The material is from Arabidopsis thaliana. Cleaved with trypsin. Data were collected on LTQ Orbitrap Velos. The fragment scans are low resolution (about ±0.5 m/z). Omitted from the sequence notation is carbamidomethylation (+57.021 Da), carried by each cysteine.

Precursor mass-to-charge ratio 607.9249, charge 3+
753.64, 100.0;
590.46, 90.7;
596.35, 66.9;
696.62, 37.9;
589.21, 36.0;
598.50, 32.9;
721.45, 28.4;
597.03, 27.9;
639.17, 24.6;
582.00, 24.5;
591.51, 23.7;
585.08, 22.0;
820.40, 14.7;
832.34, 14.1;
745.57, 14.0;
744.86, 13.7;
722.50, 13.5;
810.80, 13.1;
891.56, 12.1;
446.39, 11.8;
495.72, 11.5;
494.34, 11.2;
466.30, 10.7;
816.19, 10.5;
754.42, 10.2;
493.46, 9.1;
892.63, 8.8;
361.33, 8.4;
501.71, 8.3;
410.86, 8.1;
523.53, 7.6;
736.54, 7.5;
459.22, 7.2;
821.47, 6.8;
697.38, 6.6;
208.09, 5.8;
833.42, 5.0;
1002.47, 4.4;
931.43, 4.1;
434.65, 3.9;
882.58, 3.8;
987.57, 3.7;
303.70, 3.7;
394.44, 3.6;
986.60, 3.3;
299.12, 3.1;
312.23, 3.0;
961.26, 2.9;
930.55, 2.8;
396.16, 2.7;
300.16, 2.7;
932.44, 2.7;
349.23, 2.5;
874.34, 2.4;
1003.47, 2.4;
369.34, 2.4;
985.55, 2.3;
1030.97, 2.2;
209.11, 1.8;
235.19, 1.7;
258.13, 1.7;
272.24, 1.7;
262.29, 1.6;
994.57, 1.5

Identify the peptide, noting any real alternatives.
(ac)-CNNDNGDVAVDFFHR - probable

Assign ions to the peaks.
y13++ (753.64), y12++ (696.62), y5 (721.45), y11++ (639.17), y10++ (582.00), y6 (820.40), b7 (832.34), y5 M+1 (722.50), y14++ (810.80), y7 (891.56), y7++ (446.39), y8++ (495.72), b8++ (466.30), y7 M+1 (892.63), y5++ (361.33), b9++ (501.71), y6++ (410.86), y3 (459.22), y6 M+1 (821.47), b7 M+1 (833.42), b9 (1002.47), b8 (931.43), y4++ (303.70), b2-H2O (299.12), y2 (312.23), b8 M+1 (932.44), b9 M+1 (1003.47)

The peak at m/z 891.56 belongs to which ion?
That's y7 at m/z 891.56, in other words the last 7 residues (AVDFFHR), charge 1+.

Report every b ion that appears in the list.
b7, b8 and b9.

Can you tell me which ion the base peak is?
That peak, m/z 753.64, is y13++: the last 13 residues (NDNGDVAVDFFHR), charge 2+.